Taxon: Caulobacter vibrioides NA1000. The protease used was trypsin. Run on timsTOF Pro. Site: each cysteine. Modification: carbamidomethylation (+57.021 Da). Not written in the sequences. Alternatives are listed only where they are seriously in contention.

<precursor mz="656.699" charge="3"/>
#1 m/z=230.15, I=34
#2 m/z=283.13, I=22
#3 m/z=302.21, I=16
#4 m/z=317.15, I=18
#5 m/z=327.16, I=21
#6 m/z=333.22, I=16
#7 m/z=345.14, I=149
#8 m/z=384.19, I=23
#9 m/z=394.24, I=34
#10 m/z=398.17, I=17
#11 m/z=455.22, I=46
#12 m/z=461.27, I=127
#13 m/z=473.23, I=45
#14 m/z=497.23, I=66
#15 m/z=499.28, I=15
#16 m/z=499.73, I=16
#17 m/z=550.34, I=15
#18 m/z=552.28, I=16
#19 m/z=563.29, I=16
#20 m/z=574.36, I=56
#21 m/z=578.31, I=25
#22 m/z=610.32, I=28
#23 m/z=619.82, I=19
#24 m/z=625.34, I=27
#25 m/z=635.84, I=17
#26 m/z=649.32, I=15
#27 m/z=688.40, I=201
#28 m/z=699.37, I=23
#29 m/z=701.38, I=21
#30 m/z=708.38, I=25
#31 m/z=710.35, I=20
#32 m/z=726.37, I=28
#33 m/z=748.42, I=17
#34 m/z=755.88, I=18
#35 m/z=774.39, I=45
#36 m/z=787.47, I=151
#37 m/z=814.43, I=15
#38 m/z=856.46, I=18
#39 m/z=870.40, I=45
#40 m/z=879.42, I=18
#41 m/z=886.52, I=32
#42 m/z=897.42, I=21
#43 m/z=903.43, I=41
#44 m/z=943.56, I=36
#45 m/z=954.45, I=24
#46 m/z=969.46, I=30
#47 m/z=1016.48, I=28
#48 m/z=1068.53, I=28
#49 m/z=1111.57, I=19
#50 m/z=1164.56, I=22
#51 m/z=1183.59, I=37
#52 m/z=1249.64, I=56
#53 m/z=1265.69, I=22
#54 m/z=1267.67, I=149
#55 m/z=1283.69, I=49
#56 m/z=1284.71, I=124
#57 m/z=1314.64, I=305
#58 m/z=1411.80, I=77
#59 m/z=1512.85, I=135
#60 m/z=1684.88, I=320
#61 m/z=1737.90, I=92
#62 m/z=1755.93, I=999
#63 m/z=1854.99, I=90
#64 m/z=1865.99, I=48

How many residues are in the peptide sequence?
Peptide length = 20 residues.

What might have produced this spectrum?
LVAGDTKPDQGVVNIGASVK (confidence 0.99)

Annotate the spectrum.
230.15: int. TK, 333.22: y3, 345.14: int. AGDT, 394.24: y8++, 398.17: int. PDQG, 461.27: y5, 497.23: int. PDQGV, 574.36: y6, 688.40: y7, 748.42: y15-NH3++, 787.47: y8, 814.43: y16++, 886.52: y9, 943.56: y10, 1265.69: y13-H2O, 1283.69: y13, 1411.80: y14, 1512.85: y15, 1684.88: y17, 1737.90: y18-H2O, 1755.93: y18, 1854.99: y19

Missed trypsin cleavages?
Count: 0.

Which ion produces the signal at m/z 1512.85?
The peak at m/z 1512.85 is assigned to y15, which represents the last 15 residues (TKPDQGVVNIGASVK), charge 1+.

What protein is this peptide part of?
Probable ATP-binding protein YbiT (CCNA_01050, A0A0H3C5C8), residues 369 to 388.

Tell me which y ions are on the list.
y3, y5, y6, y7, y8, y9, y10, y13, y14, y15, y16, y17, y18 and y19.